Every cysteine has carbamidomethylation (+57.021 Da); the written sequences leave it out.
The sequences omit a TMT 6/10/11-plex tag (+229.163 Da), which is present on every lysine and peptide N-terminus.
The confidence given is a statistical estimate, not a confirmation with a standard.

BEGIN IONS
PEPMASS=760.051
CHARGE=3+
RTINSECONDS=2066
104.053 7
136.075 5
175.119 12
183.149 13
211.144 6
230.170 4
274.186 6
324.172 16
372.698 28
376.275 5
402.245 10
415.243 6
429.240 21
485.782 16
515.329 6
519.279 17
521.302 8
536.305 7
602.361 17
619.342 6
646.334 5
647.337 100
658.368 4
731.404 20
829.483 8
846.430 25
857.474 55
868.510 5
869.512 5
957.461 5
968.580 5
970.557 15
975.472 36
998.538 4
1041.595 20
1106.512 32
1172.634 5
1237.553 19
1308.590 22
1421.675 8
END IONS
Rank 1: TGMQPLIAMMEDESIQVR (prob. 0.99)
Mods: only the fixed ones; Chemical formula: C93[13C]4H165N24[15N]O31S3; Monoisotopic mass: 2277.1370 Da; Cleavages seen: 14 of 17; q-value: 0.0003; Protein: Importin-95 (CTHT_0012280, G0S143); Protein positions: 413-430; Organism: Chaetomium thermophilum; Residues whose order the peaks leave open: T1-M3, P5-L6
Fragment annotation: 647.34 is b4, 857.47 is b6, 975.47 is y8, 1106.51 is y9, 846.43 is y7, 1308.59 is y11, 1041.60 is b8, 731.40 is y6, 1237.55 is y10, 519.28 is b3, 602.36 is y5, 970.56 is b7, 183.15 is PL-CO internal, 175.12 is y1, 402.25 is y3, 829.48 is a6, 1421.68 is y12, 104.05 is Imm-M, 515.33 is y4, 619.34 is a4, 211.14 is PL internal, 274.19 is y2, 1172.63 is b9, 957.46 is y8-H2O, 230.17 is tag ion

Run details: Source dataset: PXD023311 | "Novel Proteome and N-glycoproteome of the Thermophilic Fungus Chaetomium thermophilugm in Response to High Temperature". The sample was prepared from Thermochaetoides thermophila. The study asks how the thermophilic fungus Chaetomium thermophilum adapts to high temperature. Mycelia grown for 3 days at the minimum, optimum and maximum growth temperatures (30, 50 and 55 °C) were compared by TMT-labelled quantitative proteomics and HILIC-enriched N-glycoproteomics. Sample conditions: strain: CGMCC 3.17990; material: mycelium; medium: CCM medium; time: 3 days growth; temperature: 30, 50 and 55 °C mixed in one TMT set; fraction: 1. The proteins had been digested by trypsin. Acquired on Q Exactive Plus with HCD.